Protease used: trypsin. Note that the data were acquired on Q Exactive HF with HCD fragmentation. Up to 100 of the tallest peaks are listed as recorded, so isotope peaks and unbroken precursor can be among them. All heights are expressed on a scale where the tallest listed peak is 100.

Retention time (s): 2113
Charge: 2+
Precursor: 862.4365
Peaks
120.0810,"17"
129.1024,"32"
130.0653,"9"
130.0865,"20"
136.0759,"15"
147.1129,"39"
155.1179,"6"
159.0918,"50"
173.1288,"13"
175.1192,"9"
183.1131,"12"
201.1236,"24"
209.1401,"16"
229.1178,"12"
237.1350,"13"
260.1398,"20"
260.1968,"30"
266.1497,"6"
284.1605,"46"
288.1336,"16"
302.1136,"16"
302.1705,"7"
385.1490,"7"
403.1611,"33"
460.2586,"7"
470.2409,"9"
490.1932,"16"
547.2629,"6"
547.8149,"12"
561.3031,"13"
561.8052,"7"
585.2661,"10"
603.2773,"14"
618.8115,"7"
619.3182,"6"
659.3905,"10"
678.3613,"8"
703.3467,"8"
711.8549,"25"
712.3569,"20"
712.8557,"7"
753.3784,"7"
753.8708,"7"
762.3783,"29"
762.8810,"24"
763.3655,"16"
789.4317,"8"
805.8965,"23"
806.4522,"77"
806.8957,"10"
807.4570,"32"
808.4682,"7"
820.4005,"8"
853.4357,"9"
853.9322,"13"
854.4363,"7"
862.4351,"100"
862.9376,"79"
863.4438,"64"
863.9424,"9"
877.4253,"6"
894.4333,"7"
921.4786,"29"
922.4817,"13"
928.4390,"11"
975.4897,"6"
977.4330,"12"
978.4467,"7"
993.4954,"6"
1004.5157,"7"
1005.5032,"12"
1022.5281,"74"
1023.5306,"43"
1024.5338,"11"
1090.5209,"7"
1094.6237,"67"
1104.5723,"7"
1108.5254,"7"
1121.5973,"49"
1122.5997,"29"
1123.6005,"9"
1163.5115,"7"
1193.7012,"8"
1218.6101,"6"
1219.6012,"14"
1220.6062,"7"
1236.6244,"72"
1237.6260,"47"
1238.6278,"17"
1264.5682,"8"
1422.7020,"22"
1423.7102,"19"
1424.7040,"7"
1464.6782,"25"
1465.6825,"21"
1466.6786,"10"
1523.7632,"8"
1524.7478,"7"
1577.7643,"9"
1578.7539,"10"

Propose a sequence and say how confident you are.
LSTWDVTDFRNEIK
Match probability: 0.99

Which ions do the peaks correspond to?
mz,ion
120.08,imm. F
129.10,y1-H2O+
130.09,y1-NH3+
147.11,y1+
159.09,imm. W
173.13,a2+
183.11,b2-H2O+
201.12,b2+
260.14,int TW-CO
260.20,y2+
284.16,b3-H2O+
288.13,int TW
302.11,int WD
302.17,b3+
385.15,int TWD-H2O
403.16,int TWD
470.24,b4-H2O+
490.19,int STWD
547.26,int FRNE
561.30,y9++
561.81,y9++ iso1
585.27,b5-H2O+
603.28,b5+
618.81,y10++
619.32,y10++ iso1
659.39,y5+
703.35,y11-NH3++
711.85,y11++
712.36,y11++ iso1
712.86,y11++ iso2
753.38,y12-H2O++
753.87,y12-NH3++
762.38,y12++
762.88,y12++ iso1
789.43,y6-NH3+
805.90,y13++
806.45,y6+
807.46,y6+ iso1
853.44,precursor-H2O++
853.93,precursor-H2O++ iso1
854.44,precursor-H2O++ iso2
862.44,precursor++
862.94,precursor++ iso1
863.44,precursor++ iso2
863.94,precursor++ iso3
921.48,y7+
922.48,y7+ iso1
1004.52,y8-H2O+
1005.50,y8-NH3+
1022.53,y8+
1023.53,y8+ iso1
1024.53,y8+ iso2
1104.57,y9-NH3+
1121.60,y9+
1122.60,y9+ iso1
1123.60,y9+ iso2
1218.61,y10-H2O+
1219.60,y10-NH3+
1220.61,y10-NH3+ iso1
1236.62,y10+
1237.63,y10+ iso1
1238.63,y10+ iso2
1422.70,y11+
1423.71,y11+ iso1
1424.70,y11+ iso2
1464.68,b12+
1465.68,b12+ iso1
1466.68,b12+ iso2
1523.76,y12+
1577.76,b13+

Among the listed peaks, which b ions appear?
b2, b3, b5, b12 and b13.